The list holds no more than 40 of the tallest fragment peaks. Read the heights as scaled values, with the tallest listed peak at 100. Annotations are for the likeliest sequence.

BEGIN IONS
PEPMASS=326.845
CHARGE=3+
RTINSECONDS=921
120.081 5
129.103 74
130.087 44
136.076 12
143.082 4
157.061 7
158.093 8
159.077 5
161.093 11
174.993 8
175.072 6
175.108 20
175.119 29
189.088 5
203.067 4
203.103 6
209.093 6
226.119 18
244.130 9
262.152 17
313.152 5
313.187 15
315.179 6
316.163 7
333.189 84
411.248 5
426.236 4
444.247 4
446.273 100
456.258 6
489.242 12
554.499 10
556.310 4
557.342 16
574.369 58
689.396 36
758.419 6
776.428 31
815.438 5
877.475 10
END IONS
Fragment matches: 175.12 is y1; 262.15 is y2; 333.19 is y3; 446.27 is y4; 574.37 is y5; 689.40 is y6; 776.43 is y7; 877.48 is y8; 203.10 is b2; 158.09 is y1-NH3; 315.18 is y3-H2O; 316.16 is y3-NH3; 557.34 is y5-NH3; 758.42 is y7-H2O; 175.11 is a2; 159.08 is int(AS); 161.09 is int(TS-CO); 175.07 is int(SD-CO); 189.09 is int(TS); 203.07 is int(SD); 244.13 is int(DK); 444.25 is int(SDKL)
Best match: TTSDKLASR - 99%
PTMs: none
Calculated monoisotopic mass: 977.5142 Da
Matched intensity: 66%
Species: Homo sapiens
Observed mass: 977.513 Da

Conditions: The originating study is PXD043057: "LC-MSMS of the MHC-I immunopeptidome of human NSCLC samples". Sample source (organism): Homo sapiens. Sample details: material: lung tumor tissue; clinical group: non-small cell lung carcinoma; extract: MHC class I immunoprecipitation (W6/32), eluted peptides. Digestion: none; peptides measured without protease treatment. The mass spectrometer used for acquisition was orbitrap.